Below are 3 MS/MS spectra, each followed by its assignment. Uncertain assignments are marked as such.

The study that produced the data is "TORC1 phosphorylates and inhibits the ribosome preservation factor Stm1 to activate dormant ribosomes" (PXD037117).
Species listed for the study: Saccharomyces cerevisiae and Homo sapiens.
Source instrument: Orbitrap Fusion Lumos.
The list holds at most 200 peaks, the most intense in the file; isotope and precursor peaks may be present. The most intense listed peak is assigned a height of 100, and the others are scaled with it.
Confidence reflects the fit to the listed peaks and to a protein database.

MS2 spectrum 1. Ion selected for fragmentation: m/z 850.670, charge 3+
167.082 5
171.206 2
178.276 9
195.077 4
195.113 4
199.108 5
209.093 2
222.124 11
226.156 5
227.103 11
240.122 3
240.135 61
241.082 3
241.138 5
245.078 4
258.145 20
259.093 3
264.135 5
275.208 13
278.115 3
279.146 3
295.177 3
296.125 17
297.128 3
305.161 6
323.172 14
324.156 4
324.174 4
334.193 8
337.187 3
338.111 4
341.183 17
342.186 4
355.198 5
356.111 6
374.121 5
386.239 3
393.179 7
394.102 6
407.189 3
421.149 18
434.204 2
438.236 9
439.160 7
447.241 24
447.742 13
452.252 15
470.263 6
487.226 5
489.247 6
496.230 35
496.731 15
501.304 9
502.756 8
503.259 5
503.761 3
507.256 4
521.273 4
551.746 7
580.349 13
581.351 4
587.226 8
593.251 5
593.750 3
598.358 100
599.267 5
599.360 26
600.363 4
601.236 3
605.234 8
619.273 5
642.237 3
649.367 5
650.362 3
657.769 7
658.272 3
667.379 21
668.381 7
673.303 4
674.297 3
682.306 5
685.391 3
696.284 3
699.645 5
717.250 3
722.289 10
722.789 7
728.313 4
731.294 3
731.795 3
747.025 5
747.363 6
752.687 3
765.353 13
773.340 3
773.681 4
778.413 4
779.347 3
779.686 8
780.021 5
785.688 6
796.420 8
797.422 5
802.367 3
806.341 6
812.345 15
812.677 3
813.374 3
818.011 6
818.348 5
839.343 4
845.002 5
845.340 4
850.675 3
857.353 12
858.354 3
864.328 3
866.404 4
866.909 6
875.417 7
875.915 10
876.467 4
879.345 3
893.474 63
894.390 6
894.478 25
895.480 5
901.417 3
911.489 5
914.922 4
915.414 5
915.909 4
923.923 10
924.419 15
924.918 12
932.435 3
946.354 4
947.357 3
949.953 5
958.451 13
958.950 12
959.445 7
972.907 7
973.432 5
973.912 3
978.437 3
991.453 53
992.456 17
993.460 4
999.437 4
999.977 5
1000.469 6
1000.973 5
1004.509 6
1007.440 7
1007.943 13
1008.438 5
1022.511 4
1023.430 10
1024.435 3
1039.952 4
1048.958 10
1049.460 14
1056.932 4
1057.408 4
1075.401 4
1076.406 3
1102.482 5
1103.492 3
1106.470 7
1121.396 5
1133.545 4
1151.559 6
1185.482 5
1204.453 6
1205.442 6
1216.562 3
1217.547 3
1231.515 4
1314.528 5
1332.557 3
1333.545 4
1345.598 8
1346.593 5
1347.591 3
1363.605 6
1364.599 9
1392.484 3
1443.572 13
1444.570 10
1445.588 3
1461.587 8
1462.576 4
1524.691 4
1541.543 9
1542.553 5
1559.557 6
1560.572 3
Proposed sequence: EKT[+79.9663]PS[+79.9663]PKEEDEEPES[+79.9663]PPEKK, very strong, 99%
Modified residues: phosphorylation on T3, phosphorylation on S5 and phosphorylation on S15 | Formula: C98H159N24O49P3 | Monoisotopic mass: 2548.9901 Da | Backbone bonds with an ion: 8 of 19
Interpreted peaks: y5 (598.358), y8-H3PO4 (893.474), b2-H2O (240.135), y8 (991.453), y8(2+) (496.230), y5 13C (599.360), y8-H3PO4 13C (894.478), y8-H3PO4(2+) (447.241), y6-H3PO4 (667.379), b2 (258.145), b3-H2O (421.149), b3-H3PO4 (341.183), y8 13C (992.456), int(PPEK) (452.252), y8(2+) 13C (496.731), y5-H2O (580.349), y8-H3PO4(2+) 13C (447.742), y2 (275.208), y17-H3PO4(2+) 13C (1007.943), y6 (765.353), int(EP) (227.103), y15-H3PO4(2+) 13C (875.915), b12-H2O (1541.543), b4-H3PO4 (438.236), y4 (501.304), y6-H3PO4(2+) (334.193), y7-H3PO4 (796.420), b5-H3PO4 (605.234), b12-H3PO4 (1461.587), y15-H3PO4(2+) (875.417), y6-H3PO4 13C (668.381), y17-H3PO4(2+) (1007.440), b3 (439.160), y9-H2O(2+) (551.746), int(PES[+79.9663]) (394.102), prec-H3PO4(3+) (818.011), y10-H3PO4 (1151.559), b12 (1559.557), int(EED-H2O) (356.111), int(PKE) (355.198), b12-H2O 13C (1542.553), prec-NH3(3+) (845.002), y9-H2O (1102.482), int(EP-CO) (199.108), int(EED) (374.121), y8-H2O(2+) (487.226), prec-H3PO4(3+) 13C (818.348), y7-H3PO4 13C (797.422), int(PKEED) (599.267), y8-H3PO4 13C2 (895.480), b2-H2O 13C (241.138), int(PK) (226.156), y17-H3PO4(2+) 13C2 (1008.438), b12-H3PO4 13C (1462.576), prec-NH3(3+) 13C (845.340), b8 (1057.408), y5-H2O 13C (581.351), int(ED) (245.078), int(PPE) (324.156), int(PKEEDE) (728.313), y9-H3PO4 (1022.511), y5 13C2 (600.363), int(PP) (195.113), b3-H3PO4 13C (342.186), y8 13C2 (993.460), b12 13C (1560.572), y9-H2O 13C (1103.492), int(PKE-H2O) (337.187), int(PES[+79.9663]PPE) (717.250), b12-H3PO4(2+) 13C (731.795), y3-H2O (386.239), prec(3+) (850.675), int(EE) (259.093), b10-H2O(2+) (642.237), b12-H3PO4(2+) (731.294), int(EE-H2O) (241.082), int(EP-H2O) (209.093)

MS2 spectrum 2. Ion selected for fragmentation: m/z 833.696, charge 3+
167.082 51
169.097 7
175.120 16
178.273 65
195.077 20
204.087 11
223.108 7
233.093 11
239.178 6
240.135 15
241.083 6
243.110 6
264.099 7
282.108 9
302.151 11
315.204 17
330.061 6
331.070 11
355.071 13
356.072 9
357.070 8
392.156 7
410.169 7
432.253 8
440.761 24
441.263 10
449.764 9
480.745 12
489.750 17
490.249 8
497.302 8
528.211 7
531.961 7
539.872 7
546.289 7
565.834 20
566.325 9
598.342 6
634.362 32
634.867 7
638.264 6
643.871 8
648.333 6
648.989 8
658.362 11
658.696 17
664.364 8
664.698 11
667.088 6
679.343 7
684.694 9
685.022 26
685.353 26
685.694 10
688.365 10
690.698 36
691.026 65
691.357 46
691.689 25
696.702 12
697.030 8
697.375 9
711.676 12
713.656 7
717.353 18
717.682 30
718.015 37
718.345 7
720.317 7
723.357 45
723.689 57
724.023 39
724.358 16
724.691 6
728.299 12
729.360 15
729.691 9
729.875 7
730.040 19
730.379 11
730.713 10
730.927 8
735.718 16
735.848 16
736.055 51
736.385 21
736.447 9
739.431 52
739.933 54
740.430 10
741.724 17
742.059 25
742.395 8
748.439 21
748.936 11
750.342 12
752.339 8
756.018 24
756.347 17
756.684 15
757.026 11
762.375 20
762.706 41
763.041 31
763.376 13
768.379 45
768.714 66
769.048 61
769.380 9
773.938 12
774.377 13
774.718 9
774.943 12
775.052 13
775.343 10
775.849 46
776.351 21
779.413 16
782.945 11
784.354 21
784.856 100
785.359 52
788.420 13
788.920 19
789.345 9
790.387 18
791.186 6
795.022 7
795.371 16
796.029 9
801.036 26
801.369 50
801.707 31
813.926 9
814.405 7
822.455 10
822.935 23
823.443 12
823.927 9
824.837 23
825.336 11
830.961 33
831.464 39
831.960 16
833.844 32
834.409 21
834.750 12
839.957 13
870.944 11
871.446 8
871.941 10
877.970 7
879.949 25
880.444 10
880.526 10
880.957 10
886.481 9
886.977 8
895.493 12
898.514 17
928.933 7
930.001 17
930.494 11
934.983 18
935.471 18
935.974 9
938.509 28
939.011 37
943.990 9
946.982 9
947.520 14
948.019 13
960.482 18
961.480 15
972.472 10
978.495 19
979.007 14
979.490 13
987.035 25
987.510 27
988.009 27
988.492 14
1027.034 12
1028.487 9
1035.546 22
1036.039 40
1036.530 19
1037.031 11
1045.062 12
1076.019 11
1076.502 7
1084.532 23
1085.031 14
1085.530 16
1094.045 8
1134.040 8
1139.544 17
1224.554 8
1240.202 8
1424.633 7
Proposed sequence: YS[+79.9663]PSQNS[+79.9663]PIHHIPSRRS[+79.9663]PAK, moderate, 80%; YS[+79.9663]PSQNS[+79.9663]PIHHIPS[+79.9663]RRSPAK, very weak, 15%
The doubt is over which residue is modified.
Interpreted peaks (top candidate): y13-H3PO4(2+) 13C (739.933), y13-H3PO4(2+) (739.431), prec-H3PO4(3+) 13C (801.369), y11-H3PO4(2+) (634.362), prec-H3PO4(3+) 13C2 (801.707), prec-H3PO4(3+) (801.036), y15-H3PO4(2+) (879.949), y8-H3PO4(2+) (440.761), y14-H3PO4(2+) (822.935), y10-H3PO4(2+) (565.834), y8 (978.495), y13(2+) 13C (788.920), y8-H2O (960.482), y8(2+) (489.750), y3 (315.204), y13-H2O(2+) (779.413), y8-H2O 13C (961.480), y13(2+) (788.420), y8 13C (979.490), y8-H2O(2+) (480.745), y14-H3PO4(2+) 13C (823.443), b2 (331.070), b2-H3PO4 (233.093), y13-H3PO4(2+) 13C2 (740.430), y8-H3PO4(2+) 13C (441.263), y15-H3PO4(2+) 13C2 (880.957), y15-H3PO4(2+) 13C (880.444), y16-H3PO4(2+) (943.990), y8(2+) 13C (490.249), y9-H3PO4(2+) (497.302), y9(2+) (546.289), y18-NH3(2+) (1076.502), y15(2+) (928.933), y11-H3PO4(2+) 13C (634.867), int(PIHHI) (598.342)

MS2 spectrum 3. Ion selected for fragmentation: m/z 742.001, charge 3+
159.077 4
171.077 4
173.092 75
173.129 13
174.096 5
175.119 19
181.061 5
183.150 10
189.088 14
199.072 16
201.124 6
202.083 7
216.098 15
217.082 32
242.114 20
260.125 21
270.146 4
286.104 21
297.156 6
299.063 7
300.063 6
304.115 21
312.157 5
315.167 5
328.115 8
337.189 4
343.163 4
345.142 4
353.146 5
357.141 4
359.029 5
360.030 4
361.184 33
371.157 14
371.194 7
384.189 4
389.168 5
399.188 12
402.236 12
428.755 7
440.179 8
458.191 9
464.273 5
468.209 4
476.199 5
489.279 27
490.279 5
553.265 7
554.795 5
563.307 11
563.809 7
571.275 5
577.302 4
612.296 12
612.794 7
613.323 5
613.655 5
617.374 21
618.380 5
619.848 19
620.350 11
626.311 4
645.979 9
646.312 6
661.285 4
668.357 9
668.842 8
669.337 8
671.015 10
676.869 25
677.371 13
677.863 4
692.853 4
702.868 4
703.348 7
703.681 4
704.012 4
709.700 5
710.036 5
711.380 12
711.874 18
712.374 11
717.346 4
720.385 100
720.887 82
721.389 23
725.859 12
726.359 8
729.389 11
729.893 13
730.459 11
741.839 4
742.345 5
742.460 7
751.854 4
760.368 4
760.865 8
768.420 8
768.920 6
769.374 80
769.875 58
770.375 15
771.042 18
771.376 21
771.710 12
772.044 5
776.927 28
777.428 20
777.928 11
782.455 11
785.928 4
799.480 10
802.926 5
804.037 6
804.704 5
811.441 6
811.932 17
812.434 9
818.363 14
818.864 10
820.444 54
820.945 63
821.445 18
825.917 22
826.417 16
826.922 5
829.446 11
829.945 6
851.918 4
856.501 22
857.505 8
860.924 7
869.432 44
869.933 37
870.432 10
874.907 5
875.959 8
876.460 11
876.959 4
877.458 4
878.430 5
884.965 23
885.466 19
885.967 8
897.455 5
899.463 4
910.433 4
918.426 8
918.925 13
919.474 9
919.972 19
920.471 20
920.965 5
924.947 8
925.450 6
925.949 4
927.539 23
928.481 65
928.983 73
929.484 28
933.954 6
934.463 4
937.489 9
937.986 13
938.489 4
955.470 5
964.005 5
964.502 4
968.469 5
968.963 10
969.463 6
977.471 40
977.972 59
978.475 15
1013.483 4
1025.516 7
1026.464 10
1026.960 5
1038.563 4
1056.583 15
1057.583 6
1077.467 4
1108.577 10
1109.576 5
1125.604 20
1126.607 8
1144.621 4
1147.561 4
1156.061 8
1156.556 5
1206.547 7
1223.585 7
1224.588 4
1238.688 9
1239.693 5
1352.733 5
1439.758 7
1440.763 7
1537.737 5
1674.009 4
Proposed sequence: TASESISNLS[+79.9663]EAGS[+79.9663]IKKGER, very strong, 99%
Modified residues: phosphorylation on S10 and phosphorylation on S14 | Formula: C84H148N26O40P2 | Monoisotopic mass: 2222.9821 Da | Backbone bonds with an ion: 13 of 19
Interpreted peaks: y14-H3PO4(2+) (769.374), b2 (173.092), y18-H3PO4(2+) 13C (977.972), y14-H3PO4(2+) 13C (769.875), y16-H3PO4(2+) (869.432), y18-H3PO4(2+) (977.471), y16-H3PO4(2+) 13C (869.933), y3 (361.184), y4 (489.279), y9-H3PO4 (927.539), y8-H3PO4 (856.501), y15-H3PO4(2+) (825.917), int(SES) (304.115), b3 (260.125), int(SES-H2O) (286.104), y5 (617.374), b3-H2O (242.114), y1 (175.119), y15-H3PO4(2+) 13C (826.417), y18-H3PO4(2+) 13C2 (978.475), y10-H3PO4 (1056.583), y14-H3PO4(2+) 13C2 (770.375), y14(2+) (818.363), b4-H2O (371.157), y16(2+) 13C (918.925), y13-H3PO4(2+) (725.859), y11-H3PO4(2+) (612.296), y6 (730.459), y7-H3PO4 (799.480), y16-H3PO4(2+) 13C2 (870.432), y14(2+) 13C (818.864), y18(2+) (1026.464), b5-H2O (458.191), y13-H3PO4(2+) 13C (726.359), y12-H3PO4(2+) (668.842), y8-H3PO4 13C (857.505), y12-H3PO4(2+) 13C (669.337), y16(2+) (918.426), y8-H3PO4(2+) (428.755), y11-H3PO4 (1223.585), y11-H3PO4(2+) 13C (612.794), y9 (1025.516), int(ISN-H2O) (297.156), y10-H3PO4 13C (1057.583), y17-H3PO4(2+) (933.954), y14-H3PO4 (1537.737), y15(2+) (874.907), b6-H2O (571.275), b5 (476.199), y15-H3PO4(2+) 13C2 (826.922), y9-H3PO4(2+) (464.273), b4 (389.168), y18(2+) 13C (1026.960), y4 13C (490.279), y7 (897.455), y5 13C (618.380), int(ISN) (315.167), b2 13C (174.096), y11-H3PO4 13C (1224.588), y11(2+) (661.285), y17-H3PO4(2+) 13C (934.463)